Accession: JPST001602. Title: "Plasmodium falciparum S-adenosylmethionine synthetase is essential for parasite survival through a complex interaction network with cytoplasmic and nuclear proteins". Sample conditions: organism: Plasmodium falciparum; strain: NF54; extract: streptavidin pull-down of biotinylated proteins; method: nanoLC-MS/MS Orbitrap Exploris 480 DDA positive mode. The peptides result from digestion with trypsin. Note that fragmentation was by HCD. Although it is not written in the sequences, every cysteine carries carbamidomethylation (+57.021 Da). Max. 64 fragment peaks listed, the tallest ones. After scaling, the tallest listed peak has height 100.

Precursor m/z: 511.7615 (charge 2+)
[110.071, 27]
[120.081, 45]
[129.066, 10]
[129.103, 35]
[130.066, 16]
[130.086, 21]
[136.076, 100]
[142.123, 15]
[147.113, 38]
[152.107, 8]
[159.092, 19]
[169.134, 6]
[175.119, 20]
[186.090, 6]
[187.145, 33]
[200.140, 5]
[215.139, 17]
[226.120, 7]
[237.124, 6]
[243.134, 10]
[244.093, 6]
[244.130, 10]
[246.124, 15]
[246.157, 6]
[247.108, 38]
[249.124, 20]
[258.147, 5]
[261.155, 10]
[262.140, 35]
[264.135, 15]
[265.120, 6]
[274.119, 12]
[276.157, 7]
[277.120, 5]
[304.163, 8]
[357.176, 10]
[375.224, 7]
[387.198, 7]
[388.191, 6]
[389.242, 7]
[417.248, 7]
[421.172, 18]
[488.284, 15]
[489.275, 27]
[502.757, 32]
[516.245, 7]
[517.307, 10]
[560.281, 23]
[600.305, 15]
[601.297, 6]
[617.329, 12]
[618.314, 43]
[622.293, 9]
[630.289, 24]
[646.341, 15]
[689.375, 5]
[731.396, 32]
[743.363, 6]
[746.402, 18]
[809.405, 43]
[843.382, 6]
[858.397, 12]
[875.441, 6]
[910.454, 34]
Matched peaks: y1-H2O 129.103, y1-NH3 130.086, immonium Y 136.076, y1 147.113, internal LE 243.134, internal EN 244.093, y2-H2O 244.130, y2 262.140, a2 264.135, b2-H2O 274.119, internal LEN 357.176, y3 375.224, b3-H2O 387.198, b3-NH3 388.191, y4 489.275, precursor-H2O++ 502.757, b4-H2O 516.245, y5-H2O 600.305, y5 618.314, b5-H2O 630.289, y6 731.396, b6-H2O 743.363, b7-H2O 858.397
First choice: QYLENIDK
Confidence: firm
Modifications: none | Calculated mass: 1021.5080 Da | Precursor mass error: +0.4 ppm | Cleavages seen: 6 of 7 | Stretches of unproven order: Q1-Y2
Probable second peptide in the scan: LTYEQIEK [z=2] - b2 215.139, y2 276.157, y3 389.242, y5 646.341, y6 809.405, y7 910.454